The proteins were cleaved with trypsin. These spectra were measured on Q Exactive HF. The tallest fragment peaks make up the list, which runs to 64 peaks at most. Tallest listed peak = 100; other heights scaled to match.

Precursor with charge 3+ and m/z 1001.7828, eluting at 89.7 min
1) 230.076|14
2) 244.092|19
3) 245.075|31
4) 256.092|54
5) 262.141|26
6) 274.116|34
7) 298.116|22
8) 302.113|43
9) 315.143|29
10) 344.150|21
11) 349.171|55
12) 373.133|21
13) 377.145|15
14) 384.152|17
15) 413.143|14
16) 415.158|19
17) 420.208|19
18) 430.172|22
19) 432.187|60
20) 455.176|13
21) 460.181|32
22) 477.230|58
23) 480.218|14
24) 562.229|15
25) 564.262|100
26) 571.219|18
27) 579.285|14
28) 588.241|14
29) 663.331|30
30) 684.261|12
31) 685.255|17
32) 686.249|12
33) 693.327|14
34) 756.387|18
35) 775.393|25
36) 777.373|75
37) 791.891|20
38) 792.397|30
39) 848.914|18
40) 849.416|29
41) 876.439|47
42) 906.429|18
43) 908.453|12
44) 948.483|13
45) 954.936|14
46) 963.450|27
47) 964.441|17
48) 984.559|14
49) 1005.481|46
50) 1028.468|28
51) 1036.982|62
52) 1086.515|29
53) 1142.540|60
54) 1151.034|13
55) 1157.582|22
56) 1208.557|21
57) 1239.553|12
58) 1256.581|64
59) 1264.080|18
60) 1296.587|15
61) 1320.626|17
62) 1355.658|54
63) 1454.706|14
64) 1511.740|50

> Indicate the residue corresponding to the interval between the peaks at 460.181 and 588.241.
A gap of 128.060 fits glutamine (Q), residue mass 128.059.

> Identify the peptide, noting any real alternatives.
- GTDWQDEVFNDNAGVVNHEVNVSGASDK, confident, 99%

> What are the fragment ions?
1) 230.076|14 [internal-ND]
2) 244.092|19 [internal-QD]
3) 245.075|31 [internal-DE]
4) 256.092|54 [b3-H2O]
5) 262.141|26 [y2]
6) 274.116|34 [internal-DW-CO]
7) 298.116|22 [unknown]
8) 302.113|43 [internal-DW]
9) 315.143|29 [internal-WQ]
10) 344.150|21 [unknown]
11) 349.171|55 [y3]
12) 373.133|21 [internal-QDE]
13) 377.145|15 [internal-FND]
14) 384.152|17 [unknown]
15) 413.143|14 [unknown]
16) 415.158|19 [internal-NDNA]
17) 420.208|19 [y4]
18) 430.172|22 [internal-DWQ]
19) 432.187|60 [a4]
20) 455.176|13 [unknown]
21) 460.181|32 [b4]
22) 477.230|58 [y5]
23) 480.218|14 [internal-VNHE]
24) 562.229|15 [unknown]
25) 564.262|100 [y6]
26) 571.219|18 [b5-NH3]
27) 579.285|14 [unknown]
28) 588.241|14 [b5]
29) 663.331|30 [y7]
30) 684.261|12 [unknown]
31) 685.255|17 [b6-H2O]
32) 686.249|12 [unknown]
33) 693.327|14 [unknown]
34) 756.387|18 [unknown]
35) 775.393|25 [unknown]
36) 777.373|75 [y8]
37) 791.891|20 [y16++]
38) 792.397|30 [y16++ 13C]
39) 848.914|18 [y17++]
40) 849.416|29 [y17++ 13C]
41) 876.439|47 [y9]
42) 906.429|18 [y18++]
43) 908.453|12 [unknown]
44) 948.483|13 [unknown]
45) 954.936|14 [y19-NH3++]
46) 963.450|27 [y19++]
47) 964.441|17 [unknown]
48) 984.559|14 [unknown]
49) 1005.481|46 [y10]
50) 1028.468|28 [y20-NH3++]
51) 1036.982|62 [y20++]
52) 1086.515|29 [y21++]
53) 1142.540|60 [y11]
54) 1151.034|13 [y22++]
55) 1157.582|22 [unknown]
56) 1208.557|21 [y23++]
57) 1239.553|12 [y12-NH3]
58) 1256.581|64 [y12]
59) 1264.080|18 [unknown]
60) 1296.587|15 [unknown]
61) 1320.626|17 [unknown]
62) 1355.658|54 [y13]
63) 1454.706|14 [y14]
64) 1511.740|50 [y15]

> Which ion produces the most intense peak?
The peak at m/z 564.262 is y6: the last 6 residues (SGASDK), charge 1+.

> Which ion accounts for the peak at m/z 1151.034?
Identity of m/z 1151.034: y22++ - the last 22 residues (EVFNDNAGVVNHEVNVSGASDK), charge 2+.